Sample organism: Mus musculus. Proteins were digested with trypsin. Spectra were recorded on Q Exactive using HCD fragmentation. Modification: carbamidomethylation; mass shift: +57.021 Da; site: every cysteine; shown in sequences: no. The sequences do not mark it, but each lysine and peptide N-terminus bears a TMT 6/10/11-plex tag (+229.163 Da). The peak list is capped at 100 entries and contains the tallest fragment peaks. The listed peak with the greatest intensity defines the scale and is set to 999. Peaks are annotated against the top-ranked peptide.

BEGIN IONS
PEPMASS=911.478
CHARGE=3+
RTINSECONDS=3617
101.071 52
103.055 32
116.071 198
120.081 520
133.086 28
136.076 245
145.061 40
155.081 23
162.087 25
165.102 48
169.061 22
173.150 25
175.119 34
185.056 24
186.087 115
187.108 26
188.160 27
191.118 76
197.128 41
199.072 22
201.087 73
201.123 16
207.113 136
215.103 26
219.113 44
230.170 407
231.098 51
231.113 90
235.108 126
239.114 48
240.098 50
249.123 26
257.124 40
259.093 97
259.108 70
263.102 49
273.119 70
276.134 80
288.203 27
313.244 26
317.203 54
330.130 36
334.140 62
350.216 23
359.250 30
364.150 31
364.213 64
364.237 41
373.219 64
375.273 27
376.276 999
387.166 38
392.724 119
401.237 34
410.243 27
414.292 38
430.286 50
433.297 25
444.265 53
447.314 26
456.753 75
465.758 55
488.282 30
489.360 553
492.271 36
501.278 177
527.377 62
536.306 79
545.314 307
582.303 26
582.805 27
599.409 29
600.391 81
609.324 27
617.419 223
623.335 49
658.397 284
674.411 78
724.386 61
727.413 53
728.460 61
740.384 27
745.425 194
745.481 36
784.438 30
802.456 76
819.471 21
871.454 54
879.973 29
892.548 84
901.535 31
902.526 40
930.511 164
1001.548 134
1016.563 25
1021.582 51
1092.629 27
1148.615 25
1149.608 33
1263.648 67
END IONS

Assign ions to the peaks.
  376.276 y1 +K
  536.306 y2 +C
  623.335 y3 +S
  724.386 y4 +T
  871.454 y5 +F
  414.292 b2 +LA
  527.377 b3 +L
  674.411 b4 +M[+15.9949]
  901.535 b6 +LN
  1016.563 b7 +D
  359.250 y1-NH3
  120.081 imm(F)
  230.170 cleaved tag

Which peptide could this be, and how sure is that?
* LALM[+15.9949]LNDM[+15.9949]ELVEDIFTSCK | probable

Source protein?
26S proteasome non-ATPase regulatory subunit 2 (Psmd2, Q8VDM4), residues 268 to 286.